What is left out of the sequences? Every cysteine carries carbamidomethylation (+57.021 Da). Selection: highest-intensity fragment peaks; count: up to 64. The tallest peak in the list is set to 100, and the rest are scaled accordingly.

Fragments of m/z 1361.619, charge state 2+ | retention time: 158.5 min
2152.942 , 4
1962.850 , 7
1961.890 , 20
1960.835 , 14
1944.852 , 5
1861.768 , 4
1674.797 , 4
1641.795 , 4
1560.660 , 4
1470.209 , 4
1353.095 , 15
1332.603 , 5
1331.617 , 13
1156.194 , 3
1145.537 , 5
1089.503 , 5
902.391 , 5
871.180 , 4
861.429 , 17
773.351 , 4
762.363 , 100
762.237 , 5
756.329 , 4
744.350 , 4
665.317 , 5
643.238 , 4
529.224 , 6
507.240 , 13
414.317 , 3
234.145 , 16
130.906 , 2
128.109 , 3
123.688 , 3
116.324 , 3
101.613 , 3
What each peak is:
234.145 → y2
507.240 → y5
665.317 → y7
762.363 → y8
861.429 → y9
1331.617 → y13
773.351 → b7
902.391 → b8
744.350 → y8-H2O
643.238 → b6-NH3
756.329 → b7-NH3
1560.660 → b14-NH3
1353.095 → prec-NH3++
529.224 → int PSAGTD
Possible identities:
1) VMDEANLEFLNN(deam)GEHFVPSAGTDSK (85%)
2) something unlisted (15%)
Theoretical neutral mass: 2721.2228 Da
Share of listed intensity explained: 66%
Precursor neutral mass: 2721.223 Da
Residues the ladder does not order: V1-L7, F9-N12, G13-F16, S19-A20, G21-D23, S24-K25

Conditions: Source organism: Homo sapiens. Sample conditions: method: Q Exactive, LC-MS/MS. Enzyme: trypsin. Acquired with HCD fragmentation.